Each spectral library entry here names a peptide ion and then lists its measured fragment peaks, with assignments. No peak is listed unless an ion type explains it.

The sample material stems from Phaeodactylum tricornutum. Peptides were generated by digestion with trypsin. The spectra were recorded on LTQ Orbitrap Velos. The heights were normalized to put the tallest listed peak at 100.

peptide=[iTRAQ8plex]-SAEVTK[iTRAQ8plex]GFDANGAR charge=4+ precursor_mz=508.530
	peak 102.06 / 9 "imm E"
	peak 201.09 / 5 "AE internal"
	peak 303.18 / 7 "y3"
	peak 305.21 / 25 "tag ion"
	peak 320.12 / 4 "GFD internal"
	peak 392.24 / 11 "b1"
	peak 417.22 / 11 "y4"
	peak 445.27 / 3 "b2-H2O"
	peak 447.58 / 4 "y10+++"
	peak 463.28 / 24 "b2"
	peak 488.26 / 25 "y5"
	peak 490.33 / 4 "K[iTRAQ8plex]G internal"
	peak 504.03 / 7 "precursor-H2O++++"
	peak 504.27 / 7 "precursor-NH3++++"
	peak 592.32 / 100 "b3"
	peak 603.28 / 47 "y6"
	peak 603.86 / 4 "b6-H2O++"
	peak 612.87 / 22 "b6++"
	peak 620.34 / 43 "y9++"
	peak 641.38 / 34 "b7++"
	peak 670.86 / 70 "y10++"
	peak 691.39 / 23 "b4"
	peak 720.40 / 18 "y11++"
	peak 750.35 / 16 "y7"
	peak 784.92 / 5 "y12++"
	peak 807.38 / 70 "y8"
Confidence: 99%

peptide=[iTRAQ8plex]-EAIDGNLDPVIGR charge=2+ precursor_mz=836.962
	peak 102.06 / 1 "imm E"
	peak 112.09 / 2 "imm R-NH3"
	peak 158.09 / 3 "y1-NH3"
	peak 169.13 / 5 "PV-CO internal"
	peak 173.06 / 2 "DG internal"
	peak 175.12 / 13 "y1"
	peak 197.13 / 10 "PV internal"
	peak 215.11 / 3 "y2-NH3"
	peak 232.14 / 5 "y2"
	peak 310.21 / 3 "PVI internal"
	peak 312.15 / 2 "DPV internal"
	peak 328.20 / 6 "y3-NH3"
	peak 345.22 / 3 "y3"
	peak 400.18 / 2 "IDGN internal"
	peak 406.26 / 3 "a1"
	peak 433.25 / 2 "y8-H2O++"
	peak 434.25 / 24 "b1"
	peak 477.29 / 3 "a2"
	peak 505.29 / 13 "b2"
	peak 524.32 / 7 "y5-NH3"
	peak 541.34 / 100 "y5"
	peak 590.38 / 2 "a3"
	peak 618.37 / 4 "b3"
	peak 639.34 / 1 "y6-NH3"
	peak 733.40 / 7 "b4"
	peak 790.42 / 1 "b5"
	peak 904.47 / 5 "b6"
	peak 940.52 / 11 "y9"
	peak 1055.55 / 4 "y10"
	peak 1132.57 / 8 "b8"
	peak 1168.63 / 3 "y11"
	peak 1239.67 / 6 "y12"
Confidence: 99%

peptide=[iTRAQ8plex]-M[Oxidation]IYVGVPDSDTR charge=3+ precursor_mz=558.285
	peak 136.08 / 100 "imm Y"
	peak 175.12 / 66 "y1"
	peak 276.17 / 42 "y2"
	peak 345.65 / 20 "y6++"
	peak 391.20 / 20 "y3"
	peak 452.25 / 57 "b1"
	peak 478.23 / 19 "y4"
	peak 565.33 / 40 "b2"
	peak 690.30 / 82 "y6"
	peak 728.40 / 19 "b3"
	peak 846.39 / 23 "y8"
	peak 884.48 / 34 "b5"
Confidence: 99%

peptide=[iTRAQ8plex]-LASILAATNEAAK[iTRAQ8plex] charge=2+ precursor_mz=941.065
	peak 216.10 / 5 "TN internal"
	peak 244.09 / 5 "NE internal"
	peak 305.21 / 31 "tag ion"
	peak 315.13 / 5 "NEA internal"
	peak 345.14 / 6 "TNE internal"
	peak 385.24 / 6 "ASIL internal"
	peak 390.30 / 20 "a1"
	peak 418.29 / 100 "b1"
	peak 451.32 / 46 "y1"
	peak 461.34 / 7 "a2"
	peak 489.33 / 53 "b2"
	peak 522.35 / 20 "y2"
	peak 548.37 / 12 "a3"
	peak 558.35 / 33 "b3-H2O"
	peak 576.36 / 73 "b3"
	peak 593.39 / 21 "y3"
	peak 661.45 / 18 "a4"
	peak 671.44 / 24 "b4-H2O"
	peak 689.45 / 45 "b4"
	peak 722.43 / 7 "y4"
	peak 774.53 / 5 "a5"
	peak 802.53 / 43 "b5"
	peak 836.48 / 10 "y5"
	peak 873.57 / 37 "b6"
	peak 937.53 / 9 "y6"
	peak 944.60 / 13 "b7"
	peak 1008.55 / 12 "y7"
	peak 1079.60 / 9 "y8"
	peak 1192.67 / 8 "y9"
Confidence: 99%